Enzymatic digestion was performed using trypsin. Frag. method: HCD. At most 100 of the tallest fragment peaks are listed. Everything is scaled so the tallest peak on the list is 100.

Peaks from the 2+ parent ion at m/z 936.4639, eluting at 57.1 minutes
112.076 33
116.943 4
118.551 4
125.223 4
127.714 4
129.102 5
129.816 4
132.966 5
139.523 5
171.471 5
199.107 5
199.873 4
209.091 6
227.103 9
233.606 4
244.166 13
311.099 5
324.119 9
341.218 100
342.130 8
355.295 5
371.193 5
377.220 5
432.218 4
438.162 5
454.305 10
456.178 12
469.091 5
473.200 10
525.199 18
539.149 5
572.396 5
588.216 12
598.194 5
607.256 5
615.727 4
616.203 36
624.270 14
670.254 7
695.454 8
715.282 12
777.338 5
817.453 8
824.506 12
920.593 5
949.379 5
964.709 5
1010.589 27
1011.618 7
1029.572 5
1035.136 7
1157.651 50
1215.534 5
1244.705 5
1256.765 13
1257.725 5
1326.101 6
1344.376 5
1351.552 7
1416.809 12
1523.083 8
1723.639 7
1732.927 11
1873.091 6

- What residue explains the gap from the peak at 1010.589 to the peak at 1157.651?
  gap=147.062; residue=phenylalanine (F); residue mass=147.068

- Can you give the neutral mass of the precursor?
  The neutral mass is 1870.913 Da, from (m/z − 1.00728) × 2.

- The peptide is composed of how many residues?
  The peptide is 16 residues long.

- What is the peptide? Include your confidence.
  (+42.01)-PSDNC(+57.02)VFSVELQLPPK [99%]

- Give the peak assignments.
  y2 at 244.166 | y3 at 341.218 | y4 at 454.305 | y6 at 695.454 | y9 at 1010.589 | y10 at 1157.651 | b2 at 227.103 | b3 at 342.130 | b4 at 456.178 | b5 at 616.203 | b6 at 715.282 | b8 at 949.379 | y1-H2O at 129.102 | b2-H2O at 209.091 | b3-H2O at 324.119 | b4-H2O at 438.162 | b5-H2O at 598.194 | a1 at 112.076 | a2 at 199.107 | int(ELQ) at 371.193

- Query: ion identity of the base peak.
  m/z 341.218: y3, the last 3 residues (PPK), charge 1+.

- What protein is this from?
  Amine oxidase [copper-containing] 3 (AOC3, Q16853), residues 91 to 106.

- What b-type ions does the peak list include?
  b2, b3, b4, b5, b6 and b8.